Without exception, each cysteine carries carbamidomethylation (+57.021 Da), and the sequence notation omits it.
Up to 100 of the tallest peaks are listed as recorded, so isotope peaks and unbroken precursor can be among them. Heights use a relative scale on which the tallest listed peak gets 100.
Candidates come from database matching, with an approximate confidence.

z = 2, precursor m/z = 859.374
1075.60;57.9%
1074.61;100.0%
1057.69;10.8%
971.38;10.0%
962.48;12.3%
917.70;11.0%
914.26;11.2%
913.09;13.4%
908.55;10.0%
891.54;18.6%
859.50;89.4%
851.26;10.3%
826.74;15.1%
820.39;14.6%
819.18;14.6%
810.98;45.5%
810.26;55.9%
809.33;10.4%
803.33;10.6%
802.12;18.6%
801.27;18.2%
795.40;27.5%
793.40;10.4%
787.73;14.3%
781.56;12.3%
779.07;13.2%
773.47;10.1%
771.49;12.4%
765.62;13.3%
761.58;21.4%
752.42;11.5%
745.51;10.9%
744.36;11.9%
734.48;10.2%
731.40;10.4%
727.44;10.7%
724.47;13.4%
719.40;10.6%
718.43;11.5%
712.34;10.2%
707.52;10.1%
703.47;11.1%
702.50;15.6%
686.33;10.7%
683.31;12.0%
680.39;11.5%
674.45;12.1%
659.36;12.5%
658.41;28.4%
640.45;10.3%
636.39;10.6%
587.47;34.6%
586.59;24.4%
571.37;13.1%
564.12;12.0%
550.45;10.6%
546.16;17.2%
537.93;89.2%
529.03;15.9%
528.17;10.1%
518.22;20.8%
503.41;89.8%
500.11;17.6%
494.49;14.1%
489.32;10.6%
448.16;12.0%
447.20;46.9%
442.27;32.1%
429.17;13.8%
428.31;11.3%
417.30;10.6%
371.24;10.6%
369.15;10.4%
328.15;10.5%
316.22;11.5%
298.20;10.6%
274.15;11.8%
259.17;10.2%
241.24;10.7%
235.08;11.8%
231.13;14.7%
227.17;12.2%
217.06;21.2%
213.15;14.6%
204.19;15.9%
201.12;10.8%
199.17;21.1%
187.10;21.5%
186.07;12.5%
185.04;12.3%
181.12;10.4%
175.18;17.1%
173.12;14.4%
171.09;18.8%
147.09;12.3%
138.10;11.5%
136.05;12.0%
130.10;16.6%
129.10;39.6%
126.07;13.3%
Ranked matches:
1. TDDDVPS[+79.9663]LHSEPVAR, probability 99%
Modified residues: phosphorylation on S7
Elemental formula: C68H109N20O30P
Precursor neutral mass: 1716.733 Da
Assignments: 1074.61 y10-H3PO4 | 537.93 y10-H3PO4++ | 447.20 b4 | 442.27 y4 | 658.41 y6 | 795.40 y7 | 217.06 b2 | 199.17 b2-H2O | 518.22 a5 | 546.16 b5 | 175.18 y1 | 429.17 b4-H2O | 571.37 y5 | 659.36 y6 isotope | 962.48 b9-H3PO4 | 448.16 b4 isotope | 328.15 y3-NH3 | 712.34 b7-H3PO4 | 528.17 b5-H2O | 908.55 y8

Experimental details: Sample organism: Homo sapiens. Conditions of this sample: material: fresh frozen brain tissue; clinical group: normal brain. What were the spectra measured on? Orbitrap Fusion Lumos. Fragment m/z values are accurate only to about 0.5.